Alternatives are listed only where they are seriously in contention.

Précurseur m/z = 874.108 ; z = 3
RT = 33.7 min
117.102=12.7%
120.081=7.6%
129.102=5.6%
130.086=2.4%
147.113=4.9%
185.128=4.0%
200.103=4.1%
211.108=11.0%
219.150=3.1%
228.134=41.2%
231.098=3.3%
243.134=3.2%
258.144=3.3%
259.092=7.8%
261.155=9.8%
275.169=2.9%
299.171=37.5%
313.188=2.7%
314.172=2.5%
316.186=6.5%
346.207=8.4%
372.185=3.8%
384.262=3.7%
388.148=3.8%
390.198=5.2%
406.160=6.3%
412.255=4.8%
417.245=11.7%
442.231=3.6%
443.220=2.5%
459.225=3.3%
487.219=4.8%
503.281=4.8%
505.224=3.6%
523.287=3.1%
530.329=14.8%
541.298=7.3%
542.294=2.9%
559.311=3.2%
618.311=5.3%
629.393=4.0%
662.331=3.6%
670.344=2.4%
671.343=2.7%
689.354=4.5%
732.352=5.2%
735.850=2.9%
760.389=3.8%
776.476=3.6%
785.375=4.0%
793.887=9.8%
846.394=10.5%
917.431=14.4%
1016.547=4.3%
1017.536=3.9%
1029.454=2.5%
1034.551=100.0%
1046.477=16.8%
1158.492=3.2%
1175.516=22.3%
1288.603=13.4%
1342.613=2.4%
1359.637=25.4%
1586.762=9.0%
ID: SRLASYLDKVQALEEANNDLENK, probability 90%
Elemental formula: C111H182N32O41
Monoisotopic mass: 2619.3140 Da
Intensity explained: 54%
From protein: Keratin, type I cytoskeletal 9 (KRT9, P35527)
Location: 162-184
Protein's organism: Homo sapiens
Labelled peaks: 228.134 int. VQ, 299.171 int. VQA, 1359.637 y12, 1175.516 y10, 1046.477 y9, 917.431 y8, 1288.603 y11, 846.394 y7, 793.887 y14²⁺, 261.155 y2, 1586.762 y14, 259.092 int. EE, 129.102 y1-H2O, 618.311 y5, 390.198 y3, 732.352 y6, 147.113 y1, 412.255 int. VQAL, 503.281 y4, 1016.547 b9-H2O, 200.103 int. QA, 785.375 y14-NH3²⁺, 185.128 int. LA, 1017.536 b9-NH3, 372.185 y3-H2O, 442.231 int. QALE, 231.098 int. EE-CO, 1158.492 y10-NH3, 243.134 int. LE, 313.188 int. QAL, 1029.454 y9-NH3, 314.172 int. ALE, 130.086 y1-NH3, 1342.613 y12-NH3

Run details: Derived from Homo sapiens. Sample details: method: Q Exactive, LC-MS/MS. Fragmentation technique: HCD.